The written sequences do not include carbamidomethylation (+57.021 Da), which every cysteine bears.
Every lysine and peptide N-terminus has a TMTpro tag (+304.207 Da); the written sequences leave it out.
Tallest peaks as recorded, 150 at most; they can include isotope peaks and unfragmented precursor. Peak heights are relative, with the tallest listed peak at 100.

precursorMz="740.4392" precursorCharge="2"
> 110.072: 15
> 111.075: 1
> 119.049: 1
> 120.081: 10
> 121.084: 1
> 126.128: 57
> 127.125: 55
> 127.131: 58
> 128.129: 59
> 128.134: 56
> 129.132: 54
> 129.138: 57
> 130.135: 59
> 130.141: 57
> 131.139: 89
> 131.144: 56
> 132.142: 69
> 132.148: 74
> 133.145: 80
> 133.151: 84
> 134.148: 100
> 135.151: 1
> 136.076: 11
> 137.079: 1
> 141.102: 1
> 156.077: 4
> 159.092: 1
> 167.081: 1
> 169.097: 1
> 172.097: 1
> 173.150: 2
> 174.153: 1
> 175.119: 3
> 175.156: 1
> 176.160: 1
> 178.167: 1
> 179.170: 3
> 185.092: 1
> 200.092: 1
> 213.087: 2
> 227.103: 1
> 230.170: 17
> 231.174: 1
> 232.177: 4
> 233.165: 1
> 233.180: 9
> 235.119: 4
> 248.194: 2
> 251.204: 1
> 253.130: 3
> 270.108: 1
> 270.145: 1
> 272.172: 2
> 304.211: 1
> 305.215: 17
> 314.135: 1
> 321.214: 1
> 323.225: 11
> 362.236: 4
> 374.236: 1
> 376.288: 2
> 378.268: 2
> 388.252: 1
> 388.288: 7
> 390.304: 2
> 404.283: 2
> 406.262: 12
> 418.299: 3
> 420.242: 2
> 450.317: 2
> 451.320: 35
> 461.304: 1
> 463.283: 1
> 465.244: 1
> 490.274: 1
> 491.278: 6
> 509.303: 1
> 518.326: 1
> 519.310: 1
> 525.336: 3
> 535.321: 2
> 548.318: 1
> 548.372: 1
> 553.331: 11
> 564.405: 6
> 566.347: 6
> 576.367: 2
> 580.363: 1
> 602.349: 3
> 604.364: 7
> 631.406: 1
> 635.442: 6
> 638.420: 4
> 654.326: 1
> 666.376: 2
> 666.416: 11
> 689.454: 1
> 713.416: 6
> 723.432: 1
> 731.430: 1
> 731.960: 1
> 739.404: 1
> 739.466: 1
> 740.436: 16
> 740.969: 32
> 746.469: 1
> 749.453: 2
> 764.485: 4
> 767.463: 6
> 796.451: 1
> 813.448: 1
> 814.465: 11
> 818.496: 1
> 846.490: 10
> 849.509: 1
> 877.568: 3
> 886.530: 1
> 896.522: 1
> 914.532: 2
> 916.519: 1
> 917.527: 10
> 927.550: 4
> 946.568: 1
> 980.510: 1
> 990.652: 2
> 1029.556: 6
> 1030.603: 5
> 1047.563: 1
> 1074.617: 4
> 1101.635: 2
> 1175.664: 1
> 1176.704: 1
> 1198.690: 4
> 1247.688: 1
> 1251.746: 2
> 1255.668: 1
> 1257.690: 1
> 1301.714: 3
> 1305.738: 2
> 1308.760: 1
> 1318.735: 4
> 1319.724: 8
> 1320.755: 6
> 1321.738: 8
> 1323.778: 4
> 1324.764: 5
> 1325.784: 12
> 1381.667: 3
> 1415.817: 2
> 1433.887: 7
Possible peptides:
  TFITFDK (confidence 50%)
  TFLTFDK (confidence 50%)
Leucine and isoleucine cannot be told apart here.
Ions assigned (best match):
m/z 451.320: y(1)
m/z 566.347: y(2)
m/z 713.416: y(3)
m/z 814.465: y(4)
m/z 927.550: y(5)
m/z 1074.617: y(6)
m/z 406.262: b(1)
m/z 553.331: b(2)
m/z 666.416: b(3)
m/z 767.463: b(4)
m/z 914.532: b(5)
m/z 1029.556: b(6)
m/z 796.451: y(4)-H2O
m/z 535.321: b(2)-H2O
m/z 749.453: b(4)-H2O
m/z 896.522: b(5)-H2O
m/z 378.268: a(1)
m/z 525.336: a(2)
m/z 638.420: a(3)
m/z 739.466: a(4)
m/z 886.530: a(5)
m/z 731.430: parent-H2O 2+
m/z 740.436: parent 2+
m/z 120.081: immonium F
m/z 305.215: cleaved tag
m/z 126.128: reporter
m/z 127.125: reporter
m/z 127.131: reporter
m/z 128.129: reporter
m/z 128.134: reporter
m/z 129.132: reporter
m/z 129.138: reporter
m/z 130.135: reporter
m/z 130.141: reporter
m/z 131.139: reporter
m/z 131.144: reporter
m/z 132.142: reporter
m/z 132.148: reporter
m/z 133.145: reporter
m/z 133.151: reporter
m/z 134.148: reporter
m/z 135.151: reporter
m/z 121.084: immonium F isotope

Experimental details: The sample originates from Python bivittatus. Sample details: material: heart ventricle tissue; mixed: pooled feeding timepoints (TMT multiplex). The digest was prepared with trypsin. Run on Q Exactive HF-X. Fragment peaks have been charge-reduced to 1+ wherever their charge could be determined.